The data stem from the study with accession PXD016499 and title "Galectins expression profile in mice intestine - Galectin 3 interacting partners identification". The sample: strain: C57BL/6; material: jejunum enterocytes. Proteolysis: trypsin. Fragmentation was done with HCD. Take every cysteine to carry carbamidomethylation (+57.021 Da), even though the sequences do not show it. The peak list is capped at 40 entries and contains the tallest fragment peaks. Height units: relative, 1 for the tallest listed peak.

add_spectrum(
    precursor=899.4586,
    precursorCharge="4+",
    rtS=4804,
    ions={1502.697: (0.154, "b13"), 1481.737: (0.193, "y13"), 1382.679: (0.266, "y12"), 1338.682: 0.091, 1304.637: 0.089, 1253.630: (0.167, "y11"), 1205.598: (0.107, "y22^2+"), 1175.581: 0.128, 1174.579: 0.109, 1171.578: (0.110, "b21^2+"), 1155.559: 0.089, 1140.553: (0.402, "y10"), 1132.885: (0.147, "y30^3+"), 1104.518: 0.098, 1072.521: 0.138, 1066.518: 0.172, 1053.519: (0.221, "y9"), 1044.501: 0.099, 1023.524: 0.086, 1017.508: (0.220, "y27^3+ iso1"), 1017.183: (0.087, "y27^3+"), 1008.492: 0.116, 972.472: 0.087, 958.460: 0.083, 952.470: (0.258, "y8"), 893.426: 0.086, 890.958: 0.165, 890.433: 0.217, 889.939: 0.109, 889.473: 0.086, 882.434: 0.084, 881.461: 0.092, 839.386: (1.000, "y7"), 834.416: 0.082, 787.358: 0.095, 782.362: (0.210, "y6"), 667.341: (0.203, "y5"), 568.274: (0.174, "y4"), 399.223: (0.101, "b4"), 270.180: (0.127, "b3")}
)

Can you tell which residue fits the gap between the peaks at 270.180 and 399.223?
The residue mass of glutamate (E) is 129.043, which matches the gap of 129.043.

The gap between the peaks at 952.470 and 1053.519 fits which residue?
The interval measures 101.049 and matches threonine (T), residue mass 101.048.

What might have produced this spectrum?
VVAEFPNYHQTSEVVGDKLVEISTIGDVTYER (99%)

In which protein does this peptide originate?
Gastrotropin (Fabp6, P51162), residues 91 to 122.

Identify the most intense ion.
m/z 839.386 is identified as y7, representing the last 7 residues (GDVTYER), charge 1+.

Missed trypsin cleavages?
Number missed: 1, directly after K18.

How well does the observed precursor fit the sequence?
The error is +4.5 ppm relative to the theoretical m/z of 899.4545.